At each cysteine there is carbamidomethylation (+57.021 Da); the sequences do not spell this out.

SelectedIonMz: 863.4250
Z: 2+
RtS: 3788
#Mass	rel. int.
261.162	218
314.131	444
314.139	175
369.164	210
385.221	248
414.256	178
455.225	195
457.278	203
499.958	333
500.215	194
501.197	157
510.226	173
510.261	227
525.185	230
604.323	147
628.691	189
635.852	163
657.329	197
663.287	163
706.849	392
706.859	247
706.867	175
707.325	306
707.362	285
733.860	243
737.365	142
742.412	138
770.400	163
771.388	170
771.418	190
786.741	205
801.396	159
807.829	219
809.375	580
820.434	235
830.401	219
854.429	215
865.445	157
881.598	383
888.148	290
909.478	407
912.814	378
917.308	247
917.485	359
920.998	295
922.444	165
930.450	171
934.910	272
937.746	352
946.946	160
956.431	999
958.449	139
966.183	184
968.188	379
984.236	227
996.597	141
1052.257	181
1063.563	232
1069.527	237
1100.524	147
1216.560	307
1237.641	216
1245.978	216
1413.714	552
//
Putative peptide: SPEPVFIFFDDDAVK - 90%
Molecular formula: C82H116N16O25; Bond coverage: 6 of 14; Protein: Tungsten-containing aldehyde ferredoxin oxidoreductase (NEF87_000184, A0ABY6HK49); Organism: Candidatus Lokiarchaeum; Precursor neutral mass: 1724.835 Da; Order taken from the database: S1-P2, P4-V5, F9-K15
Fragment matches: y8 = 956.43 | y7 = 809.38 | b3 = 314.13 | b8 = 917.49 | y12 2+ 13C = 707.36 | y12 2+ = 706.86 | y9 = 1069.53 | b5 = 510.26 | precursor-H2O 2+ = 854.43 | b6 = 657.33 | y13 2+ = 771.39 | b7 = 770.40

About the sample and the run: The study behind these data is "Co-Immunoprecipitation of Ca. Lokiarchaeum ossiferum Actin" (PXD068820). This sample is of Candidatus Lokiarchaeum ossiferum origin. Conditions of this sample: material: formaldehyde-crosslinked cell lysate; treatment: IgG beads (control); extract: immunoprecipitation, on-bead digest. Protease for the digest: trypsin. The data come from timsTOF HT.